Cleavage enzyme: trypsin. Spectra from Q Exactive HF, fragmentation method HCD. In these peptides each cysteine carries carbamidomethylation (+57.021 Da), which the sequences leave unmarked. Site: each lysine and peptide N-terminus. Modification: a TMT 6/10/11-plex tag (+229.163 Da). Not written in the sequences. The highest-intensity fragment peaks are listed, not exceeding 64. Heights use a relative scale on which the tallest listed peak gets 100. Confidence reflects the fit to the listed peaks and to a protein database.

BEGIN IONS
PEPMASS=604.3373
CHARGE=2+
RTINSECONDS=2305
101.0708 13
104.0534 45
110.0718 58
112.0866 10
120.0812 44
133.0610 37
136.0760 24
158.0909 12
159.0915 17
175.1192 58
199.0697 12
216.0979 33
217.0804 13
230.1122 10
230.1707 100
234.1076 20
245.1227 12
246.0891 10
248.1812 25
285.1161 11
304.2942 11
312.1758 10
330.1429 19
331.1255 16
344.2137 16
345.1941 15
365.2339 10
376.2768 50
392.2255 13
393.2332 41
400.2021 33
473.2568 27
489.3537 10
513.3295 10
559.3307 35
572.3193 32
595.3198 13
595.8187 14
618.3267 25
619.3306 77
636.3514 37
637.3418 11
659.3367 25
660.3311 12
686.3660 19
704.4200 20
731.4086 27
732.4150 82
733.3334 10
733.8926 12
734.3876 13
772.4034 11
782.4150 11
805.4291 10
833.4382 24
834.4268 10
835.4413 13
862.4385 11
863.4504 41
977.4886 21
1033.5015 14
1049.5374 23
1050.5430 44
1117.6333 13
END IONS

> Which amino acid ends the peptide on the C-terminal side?
It is arginine (R).

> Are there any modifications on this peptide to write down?
No modifications to list.

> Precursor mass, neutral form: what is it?
Neutral mass: 1206.660 Da; formula: (m/z − 1.00728) × 2.

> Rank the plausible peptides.
1. NIDNFLSR 0.98

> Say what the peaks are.
imm(R-NH3) 112.0866, imm(F) 120.0812, y1-NH3 158.0909, y1 175.1192, cleaved tag 230.1707, y2-NH3 245.1227, b1 344.2137, b3 572.3193, precursor-NH3^2 595.8187, y5-H2O 618.3267, y5-NH3 619.3306, y5 636.3514, b4 686.3660, b5 833.4382

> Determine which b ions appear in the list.
b1, b3, b4 and b5.

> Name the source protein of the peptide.
Rho-associated protein kinase 1 (Rock1, Q63644), residues 51 to 58.